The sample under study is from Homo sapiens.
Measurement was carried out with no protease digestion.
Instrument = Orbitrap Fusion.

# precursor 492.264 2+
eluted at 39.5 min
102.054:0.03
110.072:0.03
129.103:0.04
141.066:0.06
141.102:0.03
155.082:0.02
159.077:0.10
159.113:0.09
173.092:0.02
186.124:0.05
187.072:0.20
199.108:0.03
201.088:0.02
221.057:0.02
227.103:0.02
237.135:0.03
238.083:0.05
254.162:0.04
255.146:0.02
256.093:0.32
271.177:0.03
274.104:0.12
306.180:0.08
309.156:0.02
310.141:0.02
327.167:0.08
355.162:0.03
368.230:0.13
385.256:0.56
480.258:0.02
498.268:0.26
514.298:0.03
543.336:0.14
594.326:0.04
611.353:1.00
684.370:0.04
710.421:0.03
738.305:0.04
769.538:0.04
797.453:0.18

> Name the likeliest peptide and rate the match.
GESVPEPRI (99%)

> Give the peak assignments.
- 102.054: E immonium
- 159.077: a2+
- 187.072: b2+
- 199.108: int. PE-CO
- 227.103: int. PE
- 254.162: int. PR
- 256.093: b3-H2O+
- 271.177: y2-NH3+
- 274.104: b3+
- 306.180: y5++
- 355.162: b4-H2O+
- 368.230: y3-NH3+
- 385.256: y3+
- 480.258: int. PEPR
- 514.298: y4+
- 594.326: y5-NH3+
- 611.353: y5+
- 710.421: y6+
- 797.453: y7+